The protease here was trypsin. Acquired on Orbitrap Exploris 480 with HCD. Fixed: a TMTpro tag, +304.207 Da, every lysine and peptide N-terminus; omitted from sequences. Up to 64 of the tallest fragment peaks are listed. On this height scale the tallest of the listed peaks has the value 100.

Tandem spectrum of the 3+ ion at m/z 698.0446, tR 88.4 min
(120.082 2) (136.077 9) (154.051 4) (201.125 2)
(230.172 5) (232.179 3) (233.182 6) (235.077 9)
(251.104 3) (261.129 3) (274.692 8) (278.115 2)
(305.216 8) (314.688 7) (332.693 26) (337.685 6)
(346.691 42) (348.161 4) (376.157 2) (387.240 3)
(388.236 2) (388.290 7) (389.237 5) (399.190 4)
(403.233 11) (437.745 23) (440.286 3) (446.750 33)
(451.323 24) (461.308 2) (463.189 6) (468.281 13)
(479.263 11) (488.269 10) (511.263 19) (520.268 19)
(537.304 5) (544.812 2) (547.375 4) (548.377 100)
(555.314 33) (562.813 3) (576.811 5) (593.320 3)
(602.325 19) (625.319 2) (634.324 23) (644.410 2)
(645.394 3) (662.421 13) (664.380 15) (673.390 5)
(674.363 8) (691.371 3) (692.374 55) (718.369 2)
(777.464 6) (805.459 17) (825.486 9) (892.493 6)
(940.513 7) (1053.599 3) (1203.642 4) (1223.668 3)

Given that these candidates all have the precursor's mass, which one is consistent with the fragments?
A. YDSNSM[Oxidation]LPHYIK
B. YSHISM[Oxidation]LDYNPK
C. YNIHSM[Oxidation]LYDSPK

B
b and y ions matched in the spectrum: 2 for A, 18 for B and 4 for C.

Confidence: 0.99
Fragment ions: 136.077 = Y immonium, 201.125 = IS internal, 235.077 = SM[Oxidation] internal, 261.129 = M[Oxidation]L internal, 274.692 = y2++, 278.115 = YN internal, 305.216 = whole tag, 337.685 = b3-H2O++, 346.691 = b3++, 348.161 = ISM[Oxidation] internal, 376.157 = M[Oxidation]LD internal, 403.233 = b4++, 437.745 = b5-H2O++, 440.286 = a1, 446.750 = b5++, 451.323 = y1, 463.189 = SM[Oxidation]LD internal, 468.281 = b1, 511.263 = b6-H2O++, 520.268 = b6++, 537.304 = b2-H2O, 548.377 = y2, 555.314 = b2, 576.811 = b7++, 625.319 = b8-H2O++, 634.324 = b8++, 644.410 = y3-H2O, 645.394 = y3-NH3, 662.421 = y3, 664.380 = a3, 674.363 = b3-H2O, 692.374 = b3, 777.464 = a4, 805.459 = b4, 825.486 = y4, 892.493 = b5, 940.513 = y5, 1053.599 = y6, 1203.642 = b8-CH4SO, 1223.668 = y8-CH4SO